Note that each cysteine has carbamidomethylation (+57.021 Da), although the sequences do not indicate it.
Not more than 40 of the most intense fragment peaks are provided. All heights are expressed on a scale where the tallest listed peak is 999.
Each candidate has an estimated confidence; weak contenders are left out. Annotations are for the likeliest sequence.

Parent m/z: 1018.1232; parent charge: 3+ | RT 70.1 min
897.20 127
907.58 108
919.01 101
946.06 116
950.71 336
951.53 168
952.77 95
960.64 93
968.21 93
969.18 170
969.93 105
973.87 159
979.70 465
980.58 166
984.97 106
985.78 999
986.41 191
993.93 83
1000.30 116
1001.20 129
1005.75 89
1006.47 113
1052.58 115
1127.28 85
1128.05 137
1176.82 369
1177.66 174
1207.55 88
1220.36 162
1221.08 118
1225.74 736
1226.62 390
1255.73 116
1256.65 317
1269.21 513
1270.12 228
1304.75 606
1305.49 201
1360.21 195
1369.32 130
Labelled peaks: b17-H3PO4++ at 897.20; b17++ at 946.06; y8 or y25+++ at 950.71; prec-H3PO4+++ at 985.78; y17++ at 1006.47; y20++ or y21-H3PO4++ at 1176.82; y21++ at 1225.74; y22++ at 1269.21; y23++ at 1304.75; y24++ at 1369.32
Candidates:
1. DSLEASPVLEDNSSHKT(ph)PDSLEPS(ph)PLK - 0.20
2. DSLEASPVLEDNSSHKT(ph)PDS(ph)LEPSPLK - 0.15
3. DSLEASPVLEDNSS(ph)HKTPDSLEPS(ph)PLK - 0.10
4. DSLEASPVLEDNS(ph)SHKTPDSLEPS(ph)PLK - 0.10
5. none of these - 0.45
Measured neutral mass: 3051.348 Da

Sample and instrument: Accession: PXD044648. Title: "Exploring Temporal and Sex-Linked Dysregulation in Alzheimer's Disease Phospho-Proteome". The analysed material came from Mus musculus. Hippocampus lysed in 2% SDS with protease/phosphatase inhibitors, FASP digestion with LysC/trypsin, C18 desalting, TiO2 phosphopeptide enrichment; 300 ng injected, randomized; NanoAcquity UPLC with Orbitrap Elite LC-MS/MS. Sample conditions: material: hippocampus; time: 9 months of age; extract: TiO2-enriched phosphopeptides. Protein digestion was performed with trypsin. Run on LTQ Orbitrap Elite, fragmented with CID. MS2 resolution: low (0.5 m/z tolerance).